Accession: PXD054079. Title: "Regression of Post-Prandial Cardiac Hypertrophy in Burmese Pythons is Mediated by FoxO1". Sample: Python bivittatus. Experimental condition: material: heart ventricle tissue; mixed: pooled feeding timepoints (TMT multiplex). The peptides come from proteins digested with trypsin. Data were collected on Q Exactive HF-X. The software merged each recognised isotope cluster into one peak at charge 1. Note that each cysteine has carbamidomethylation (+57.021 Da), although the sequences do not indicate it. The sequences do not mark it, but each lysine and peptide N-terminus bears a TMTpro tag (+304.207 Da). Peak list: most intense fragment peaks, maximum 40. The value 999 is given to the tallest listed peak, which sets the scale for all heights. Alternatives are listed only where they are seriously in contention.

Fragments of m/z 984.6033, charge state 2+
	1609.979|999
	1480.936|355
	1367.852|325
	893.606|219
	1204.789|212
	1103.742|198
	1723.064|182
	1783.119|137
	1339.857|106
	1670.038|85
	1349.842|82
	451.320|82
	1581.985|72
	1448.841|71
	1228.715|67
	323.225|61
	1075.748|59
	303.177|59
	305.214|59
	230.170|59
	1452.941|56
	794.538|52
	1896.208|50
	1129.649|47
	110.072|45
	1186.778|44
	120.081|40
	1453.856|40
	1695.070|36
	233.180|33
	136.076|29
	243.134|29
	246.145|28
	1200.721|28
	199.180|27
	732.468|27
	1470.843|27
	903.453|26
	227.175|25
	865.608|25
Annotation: {"136.08": "immonium Y", "199.18": "internal-LL-28", "227.18": "internal-LL", "243.13": "internal-LE", "246.15": "y2", "305.21": "tag ion", "794.54": "b2", "865.61": "a3", "893.61": "b3", "1075.75": "a5", "1103.74": "b5", "1186.78": "b6-18", "1204.79": "b6", "1339.86": "a7", "1349.84": "b7-18", "1367.85": "b7", "1452.94": "a8", "1480.94": "b8", "1581.99": "a9", "1609.98": "b9", "1695.07": "a10", "1723.06": "b10"}
Sequence: GKVPITYLELLN
How sure: almost certain, 99%
Modified residues: only the fixed ones
Monoisotopic mass: 1967.1952 Da
Matched intensity: 77%
Bonds covered: 8 of 11
Measured neutral mass: 1967.192 Da